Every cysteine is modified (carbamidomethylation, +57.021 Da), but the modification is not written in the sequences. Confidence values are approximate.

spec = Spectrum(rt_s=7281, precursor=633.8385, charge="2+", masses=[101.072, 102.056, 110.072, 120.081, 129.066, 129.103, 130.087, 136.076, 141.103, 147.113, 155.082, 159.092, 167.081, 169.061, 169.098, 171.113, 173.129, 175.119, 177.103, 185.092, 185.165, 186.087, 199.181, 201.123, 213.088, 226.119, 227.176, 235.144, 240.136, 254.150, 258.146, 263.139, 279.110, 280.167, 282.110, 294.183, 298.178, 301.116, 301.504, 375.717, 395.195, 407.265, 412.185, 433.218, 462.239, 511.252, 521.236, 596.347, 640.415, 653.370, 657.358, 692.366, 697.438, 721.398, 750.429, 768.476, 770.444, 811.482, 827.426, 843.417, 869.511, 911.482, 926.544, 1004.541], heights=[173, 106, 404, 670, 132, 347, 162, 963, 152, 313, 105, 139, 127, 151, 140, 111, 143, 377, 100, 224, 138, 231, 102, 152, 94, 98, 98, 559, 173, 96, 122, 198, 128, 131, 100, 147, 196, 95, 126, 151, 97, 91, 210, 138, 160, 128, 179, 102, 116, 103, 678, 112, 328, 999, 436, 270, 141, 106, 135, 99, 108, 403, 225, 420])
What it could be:
1) VYSFLPQADVK	90%
Modified residues: none | Theoretical neutral mass: 1265.6656 Da | Share of listed intensity explained: 36% | Bonds covered: 4 of 10 | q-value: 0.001 | Protein match: Leucine carboxyl methyltransferase 1 (LCMT1, A0A8V0Z6U8) | Organism: Gallus gallus | Neutral mass: 1265.662 Da
Interpreted peaks:
m/z 147.113: y1
m/z 657.358: y6
m/z 770.444: y7
m/z 1004.541: y9
m/z 263.139: b2
m/z 129.103: y1-18
m/z 130.087: y1-17
m/z 235.144: a2
m/z 412.185: int. PQAD
m/z 511.252: int. YSFL
m/z 101.072: Imm-Q
m/z 120.081: Imm-F
m/z 136.076: Imm-Y

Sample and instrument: The protease used was trypsin. Acquired on Q Exactive with HCD.